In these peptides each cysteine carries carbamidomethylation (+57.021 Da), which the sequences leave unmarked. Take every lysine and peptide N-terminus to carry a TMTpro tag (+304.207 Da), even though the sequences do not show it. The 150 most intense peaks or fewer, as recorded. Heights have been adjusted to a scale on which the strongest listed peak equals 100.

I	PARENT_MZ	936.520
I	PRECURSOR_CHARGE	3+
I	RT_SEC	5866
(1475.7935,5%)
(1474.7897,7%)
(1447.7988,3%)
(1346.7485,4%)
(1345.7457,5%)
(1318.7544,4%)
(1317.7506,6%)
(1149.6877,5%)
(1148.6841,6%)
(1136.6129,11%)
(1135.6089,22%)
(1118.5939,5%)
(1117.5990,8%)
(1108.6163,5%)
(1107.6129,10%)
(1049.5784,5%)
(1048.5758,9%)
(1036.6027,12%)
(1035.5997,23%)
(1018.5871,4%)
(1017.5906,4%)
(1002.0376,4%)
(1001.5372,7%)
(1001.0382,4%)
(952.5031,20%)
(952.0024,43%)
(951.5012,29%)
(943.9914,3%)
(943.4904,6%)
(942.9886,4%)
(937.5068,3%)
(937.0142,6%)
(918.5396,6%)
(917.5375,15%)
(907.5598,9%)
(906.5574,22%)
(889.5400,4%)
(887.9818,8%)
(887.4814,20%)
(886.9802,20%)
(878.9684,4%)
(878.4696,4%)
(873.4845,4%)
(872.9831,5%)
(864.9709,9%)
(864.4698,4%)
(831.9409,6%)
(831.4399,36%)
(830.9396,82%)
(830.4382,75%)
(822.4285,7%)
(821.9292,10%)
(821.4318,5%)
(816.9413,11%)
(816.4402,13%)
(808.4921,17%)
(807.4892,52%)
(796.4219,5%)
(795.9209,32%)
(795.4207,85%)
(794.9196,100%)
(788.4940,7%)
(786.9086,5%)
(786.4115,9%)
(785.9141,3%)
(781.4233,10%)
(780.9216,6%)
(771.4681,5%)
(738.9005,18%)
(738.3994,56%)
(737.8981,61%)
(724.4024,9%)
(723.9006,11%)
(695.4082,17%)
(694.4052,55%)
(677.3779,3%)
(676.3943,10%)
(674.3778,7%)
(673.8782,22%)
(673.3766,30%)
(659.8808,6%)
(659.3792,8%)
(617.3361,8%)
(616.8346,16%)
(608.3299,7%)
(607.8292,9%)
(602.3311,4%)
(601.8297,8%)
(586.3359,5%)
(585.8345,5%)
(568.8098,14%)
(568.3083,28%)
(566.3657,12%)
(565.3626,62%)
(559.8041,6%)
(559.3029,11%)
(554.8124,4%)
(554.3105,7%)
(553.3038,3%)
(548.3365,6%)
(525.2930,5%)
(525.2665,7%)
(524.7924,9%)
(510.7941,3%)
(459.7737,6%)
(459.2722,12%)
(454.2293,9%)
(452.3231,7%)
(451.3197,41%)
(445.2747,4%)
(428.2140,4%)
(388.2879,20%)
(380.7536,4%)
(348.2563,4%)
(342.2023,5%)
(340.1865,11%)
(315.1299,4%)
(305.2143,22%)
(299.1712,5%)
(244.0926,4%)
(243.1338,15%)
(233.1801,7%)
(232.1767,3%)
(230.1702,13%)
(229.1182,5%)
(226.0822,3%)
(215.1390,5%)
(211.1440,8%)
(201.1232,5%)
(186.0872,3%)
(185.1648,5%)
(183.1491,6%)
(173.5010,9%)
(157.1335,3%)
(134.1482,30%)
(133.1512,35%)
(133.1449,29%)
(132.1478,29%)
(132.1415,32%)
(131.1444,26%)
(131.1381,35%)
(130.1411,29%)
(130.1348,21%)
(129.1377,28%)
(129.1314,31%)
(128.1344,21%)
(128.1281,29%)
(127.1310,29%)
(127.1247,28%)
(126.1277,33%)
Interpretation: REVVEMSPLENAIEVLENK
Est. probability: 99%
Alternatives: none in contention
Monoisotopic mass: 2806.5396 Da; Share of listed intensity explained: 90%; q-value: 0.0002; From protein: Dedicator of cytokinesis protein 4 (Dock4, A0A8I5ZNR8); Position in protein: 1470-1488; Observed mass: 2806.538 Da; Stretches of unproven order: R1-V4
Peak labels: {"794.9196": "b11 2+", "795.4207": "b11 2+ 13C", "830.9396": "b12 2+ 13C", "830.4382": "b12 2+", "565.3626": "y2", "737.8981": "b10 2+", "738.3994": "b10 2+ 13C", "694.4052": "y3", "807.4892": "y4", "952.0024": "b14 2+ 13C", "451.3197": "y1", "831.4399": "b12 2+ 13C2", "133.1512": "reporter", "131.1381": "reporter", "126.1277": "reporter", "795.9209": "b11 2+ 13C2", "132.1415": "reporter", "129.1314": "reporter", "673.3766": "b9 2+", "134.1482": "reporter", "130.1411": "reporter", "951.5012": "b14 2+", "132.1478": "reporter", "127.1310": "reporter", "133.1449": "reporter", "128.1281": "reporter", "568.3083": "b7 2+", "127.1247": "reporter", "129.1377": "reporter", "131.1444": "reporter", "1035.5997": "y6", "673.8782": "b9 2+ 13C", "305.2143": "whole tag", "906.5574": "y5", "1135.6089": "b7", "128.1344": "reporter", "130.1348": "reporter", "886.9802": "b13 2+", "887.4814": "b13 2+ 13C", "952.5031": "b14 2+ 13C2", "738.9005": "b10 2+ 13C2", "808.4921": "y4 13C", "695.4082": "y3 13C", "616.8346": "b8 2+", "243.1338": "internal LE", "917.5375": "b5", "568.8098": "b7 2+ 13C", "1036.6027": "y6 13C", "459.2722": "b5 2+", "566.3657": "y2 13C", "559.3029": "b7-H2O 2+", "340.1865": "internal PLE", "1136.6129": "b7 13C", "821.9292": "b12-NH3 2+", "1107.6129": "a7", "676.3943": "y3-H2O", "607.8292": "b8-H2O 2+", "454.2293": "internal PLEN", "907.5598": "y5 13C", "524.7924": "b6 2+", "786.4115": "b11-NH3 2+", "1048.5758": "b6", "887.9818": "b13 2+ 13C2", "617.3361": "b8 2+ 13C", "211.1440": "internal PL", "1117.5990": "b7-H2O", "822.4285": "b12-NH3 2+ 13C", "525.2665": "internal PLENA", "1001.5372": "b15 2+ 13C", "608.3299": "b8-H2O 2+ 13C", "1474.7897": "b10", "788.4940": "b4", "674.3778": "b9 2+ 13C2", "452.3231": "y1 13C", "559.8041": "b7-H2O 2+ 13C", "183.1491": "internal PL-CO", "831.9409": "b12 2+ 13C3", "548.3365": "y2-NH3", "918.5396": "b5 13C", "943.4904": "b14-NH3 2+ 13C", "1317.7506": "a9", "459.7737": "b5 2+ 13C", "1148.6841": "y7", "771.4681": "b4-NH3", "1475.7935": "b10 13C", "796.4219": "b11 2+ 13C3", "786.9086": "b11-NH3 2+ 13C", "342.2023": "internal IEV", "525.2930": "b6 2+ 13C", "1345.7457": "b9", "821.4318": "b12-H2O 2+", "1118.5939": "b7-H2O 13C", "215.1390": "internal LE-CO", "1149.6877": "y7 13C", "229.1182": "internal EV", "1049.5784": "b6 13C", "1108.6163": "a7 13C", "299.1712": "internal NAI", "201.1232": "internal EV-CO", "428.2140": "internal LENA", "878.9684": "b13-NH3 2+ 13C", "1318.7544": "a9 13C", "942.9886": "b14-NH3 2+", "315.1299": "internal ENA", "244.0926": "internal EN", "889.5400": "a5", "878.4696": "b13-NH3 2+", "1018.5871": "y6-H2O 13C", "1017.5906": "y6-H2O", "1346.7485": "b9 13C", "1001.0382": "b15 2+", "1002.0376": "b15 2+ 13C2", "785.9141": "b11-H2O 2+", "186.0872": "internal NA", "943.9914": "b14-NH3 2+ 13C2", "226.0822": "internal EN-H2O", "677.3779": "y3-NH3"}

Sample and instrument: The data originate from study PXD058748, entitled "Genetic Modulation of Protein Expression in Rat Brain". The biological source of the sample is Rattus norvegicus. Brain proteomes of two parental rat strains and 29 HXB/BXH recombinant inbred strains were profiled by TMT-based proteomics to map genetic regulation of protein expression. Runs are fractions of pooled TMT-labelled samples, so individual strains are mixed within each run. Sample details: material: whole brain. enzyme=trypsin. Note that the data were acquired on Orbitrap Fusion with HCD fragmentation.